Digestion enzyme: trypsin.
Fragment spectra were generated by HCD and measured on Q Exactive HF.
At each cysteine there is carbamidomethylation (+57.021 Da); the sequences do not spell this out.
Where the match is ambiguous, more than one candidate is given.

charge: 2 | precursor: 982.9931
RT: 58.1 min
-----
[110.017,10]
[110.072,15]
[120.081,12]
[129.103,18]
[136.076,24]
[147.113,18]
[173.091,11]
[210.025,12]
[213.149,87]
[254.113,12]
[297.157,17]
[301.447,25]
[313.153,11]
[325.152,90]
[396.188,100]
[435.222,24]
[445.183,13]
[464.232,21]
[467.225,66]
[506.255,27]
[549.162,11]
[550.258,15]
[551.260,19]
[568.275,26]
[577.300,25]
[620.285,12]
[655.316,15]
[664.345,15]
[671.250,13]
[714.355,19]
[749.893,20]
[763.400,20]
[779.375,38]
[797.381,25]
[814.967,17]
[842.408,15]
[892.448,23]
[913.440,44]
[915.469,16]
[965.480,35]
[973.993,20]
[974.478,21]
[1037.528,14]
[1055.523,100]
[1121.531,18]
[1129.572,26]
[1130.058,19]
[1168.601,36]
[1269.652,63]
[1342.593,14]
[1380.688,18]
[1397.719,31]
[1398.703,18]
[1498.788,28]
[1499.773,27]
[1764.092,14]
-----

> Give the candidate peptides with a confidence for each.
(pyro)-QAAAAATQTIAAAQHAASSNK
Estimated probability: 0.99

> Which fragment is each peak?
110.072 -> H immonium | 129.103 -> y1-18 | 147.113 -> y1 | 173.091 -> AT internal | 254.113 -> b3 | 297.157 -> a4 | 325.152 -> b4 | 396.188 -> b5 | 435.222 -> y4 | 467.225 -> b6 | 506.255 -> y5 | 550.258 -> b7-18 | 568.275 -> b7 | 577.300 -> y6 | 714.355 -> y7 | 749.893 -> y15^2 | 779.375 -> b9-18 | 797.381 -> b9 | 842.408 -> y8 | 892.448 -> b10-18 | 913.440 -> y9 | 973.993 -> parent-18^2 | 974.478 -> parent-17^2 | 1037.528 -> y11-18 | 1055.523 -> y11 | 1168.601 -> y12 | 1269.652 -> y13 | 1380.688 -> y14-17 | 1397.719 -> y14 | 1498.788 -> y15

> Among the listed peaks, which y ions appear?
y1, y4, y5, y6, y7, y8, y9, y11, y12, y13, y14 and y15.

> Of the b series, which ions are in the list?
b3, b4, b5, b6, b7 and b9.